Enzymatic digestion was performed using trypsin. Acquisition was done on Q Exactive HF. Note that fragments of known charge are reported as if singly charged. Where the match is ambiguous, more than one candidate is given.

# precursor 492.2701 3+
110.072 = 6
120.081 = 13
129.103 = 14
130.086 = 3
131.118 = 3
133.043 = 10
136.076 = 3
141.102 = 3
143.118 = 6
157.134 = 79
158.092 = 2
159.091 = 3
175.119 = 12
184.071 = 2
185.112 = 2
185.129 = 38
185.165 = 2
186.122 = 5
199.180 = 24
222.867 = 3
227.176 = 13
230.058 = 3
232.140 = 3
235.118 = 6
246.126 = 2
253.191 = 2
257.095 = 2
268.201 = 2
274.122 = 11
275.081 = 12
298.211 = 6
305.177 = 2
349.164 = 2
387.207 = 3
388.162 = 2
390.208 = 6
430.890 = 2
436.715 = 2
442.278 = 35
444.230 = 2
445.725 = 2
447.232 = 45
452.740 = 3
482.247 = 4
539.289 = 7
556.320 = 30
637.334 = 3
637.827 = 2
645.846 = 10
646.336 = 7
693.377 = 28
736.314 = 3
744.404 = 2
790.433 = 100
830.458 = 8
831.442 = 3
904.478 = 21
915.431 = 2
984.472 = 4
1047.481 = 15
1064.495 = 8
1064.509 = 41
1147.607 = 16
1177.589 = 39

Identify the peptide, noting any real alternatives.
- ALILC[+57.0215]NPHNPLGR (near certain, 99%)

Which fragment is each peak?
175.119: y1, 232.140: y2, 442.278: y4, 556.320: y5, 693.377: y6, 790.433: y7, 904.478: y8, 452.740: y8^2+, 1064.509: y9, 1177.589: y10, 645.846: y11^2+, 185.129: b2, 298.211: b3, 158.092: y1-NH3, 539.289: y5-NH3, 387.207: y7-NH3^2+, 444.230: y8-NH3^2+, 1047.481: y9-NH3, 637.334: y11-NH3^2+, 157.134: a2, 199.180: int. LI-CO, 227.176: int. LI, 235.118: int. PH, 246.126: int. LC[+57.0215]-CO, 274.122: int. LC[+57.0215], 275.081: int. C[+57.0215]N, 349.164: int. NPH, 110.072: imm(H), 133.043: imm(C(cam))